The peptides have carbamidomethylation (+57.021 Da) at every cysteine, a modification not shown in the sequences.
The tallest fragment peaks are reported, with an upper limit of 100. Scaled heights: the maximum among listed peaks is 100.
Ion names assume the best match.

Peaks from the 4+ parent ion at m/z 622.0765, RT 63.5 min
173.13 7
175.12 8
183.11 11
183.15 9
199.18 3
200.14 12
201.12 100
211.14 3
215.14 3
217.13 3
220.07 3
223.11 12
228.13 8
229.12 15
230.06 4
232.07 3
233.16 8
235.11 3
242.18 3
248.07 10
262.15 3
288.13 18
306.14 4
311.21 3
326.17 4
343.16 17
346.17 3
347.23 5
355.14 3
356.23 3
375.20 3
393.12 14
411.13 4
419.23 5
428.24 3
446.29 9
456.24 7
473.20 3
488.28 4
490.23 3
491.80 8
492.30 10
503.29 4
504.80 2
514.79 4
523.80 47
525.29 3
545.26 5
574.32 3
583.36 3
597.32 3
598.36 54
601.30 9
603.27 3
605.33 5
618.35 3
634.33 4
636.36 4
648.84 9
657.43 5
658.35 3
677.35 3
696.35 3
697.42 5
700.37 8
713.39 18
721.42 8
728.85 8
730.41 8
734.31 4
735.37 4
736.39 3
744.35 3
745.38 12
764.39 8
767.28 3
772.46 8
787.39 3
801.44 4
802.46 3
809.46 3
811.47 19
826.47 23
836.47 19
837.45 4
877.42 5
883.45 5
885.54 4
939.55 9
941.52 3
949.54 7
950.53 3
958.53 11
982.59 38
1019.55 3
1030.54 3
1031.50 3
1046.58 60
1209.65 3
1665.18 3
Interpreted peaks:
ion	m/z
y3 +SLK	347.23
y4 +V	446.29
y6 +M[Oxidation]K	721.42
y8 +LD	949.54
y9 +P	1046.58
y9++	523.80
y10 +Y	1209.65
y10++	605.33
y11++ +S	648.84
y12++ +C	728.85
y17+++	677.35
b2 +DL	229.12
b3 +N	343.16
b4 +I	456.24
b6 +KI	697.42
b7 +N	811.47
b8 +F	958.53
y2-H2O	242.18
y4-NH3++	215.14
y6-CH4SO	657.43
y7-CH4SO	772.46
y9-CH4SO	982.59
y9-CH4SO++	491.80
y9-H2O++	514.79
a2	201.12
int PL-CO	183.15
int LN-CO	200.14
int PL	211.14
int CS-CO	220.07
int LN	228.13
int CS-H2O	230.06
int AC	232.07
int CS	248.07
int PLD	326.17
int NIK	356.23
int INF	375.20
int CSY-H2O	393.12
int CSY	411.13
int DM[Oxidation]KV	490.23
int KINF	503.29
int PLDM[Oxidation]K	601.30
int PLDM[Oxidation]KV	700.37
y9-CH4SO++ 13C	492.30
Best hit: DLNIKINFACSYPLDM[Oxidation]KVSLK
P(correct): 99%
Molecular formula: C111H181N27O33S2 | Calculated monoisotopic mass: 2484.2757 Da | Mass error: +0.5 ppm | Intensity explained: 59% | Bond coverage: 14 of 20 | Protein match: Uromodulin (UMOD, P07911) | Protein positions: 416-436 | Precursor neutral mass: 2484.277 Da | Order not shown by the fragments: D1-L2, K5-I6, L14-D15, M16-K17, S19-K21

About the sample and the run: organism=Homo sapiens. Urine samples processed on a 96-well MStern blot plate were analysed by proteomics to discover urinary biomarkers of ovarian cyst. Sample conditions: material: urine; method: MStern blot, Q Exactive, 75 min gradient, DDA. Proteins were digested with trypsin. Fragmentation used: HCD.